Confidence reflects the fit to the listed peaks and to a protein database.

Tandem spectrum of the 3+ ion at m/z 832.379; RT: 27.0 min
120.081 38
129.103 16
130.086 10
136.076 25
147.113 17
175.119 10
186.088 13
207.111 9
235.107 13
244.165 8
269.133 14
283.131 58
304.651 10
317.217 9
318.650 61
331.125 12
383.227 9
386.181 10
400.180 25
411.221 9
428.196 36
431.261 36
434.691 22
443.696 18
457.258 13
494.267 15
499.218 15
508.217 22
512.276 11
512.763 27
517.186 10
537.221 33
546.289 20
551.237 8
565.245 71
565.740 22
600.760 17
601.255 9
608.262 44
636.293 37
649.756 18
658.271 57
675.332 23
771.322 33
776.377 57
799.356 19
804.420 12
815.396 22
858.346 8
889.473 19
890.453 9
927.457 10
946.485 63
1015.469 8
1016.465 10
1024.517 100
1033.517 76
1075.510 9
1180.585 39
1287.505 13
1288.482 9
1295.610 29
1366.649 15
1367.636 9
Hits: not identified

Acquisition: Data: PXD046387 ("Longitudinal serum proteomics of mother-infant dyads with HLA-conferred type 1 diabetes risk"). Sample: Homo sapiens. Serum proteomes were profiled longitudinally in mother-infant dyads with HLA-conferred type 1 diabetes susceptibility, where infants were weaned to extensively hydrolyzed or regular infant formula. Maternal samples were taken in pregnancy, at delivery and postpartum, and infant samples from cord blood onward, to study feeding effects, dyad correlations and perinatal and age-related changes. Serum diluted in 8 M urea, reduced (DTT), alkylated (IAA), trypsin digested, SepPak desalted; 500 ng on EASY-nLC 1200 with 40 cm C18 column, Q Exactive HF, data-dependent top-15 HCD. Conditions of this sample: material: serum; clinical group: HLA-conferred type 1 diabetes risk. The enzyme used for digestion was trypsin. Fragmentation was carried out by HCD, with Q Exactive HF as the instrument.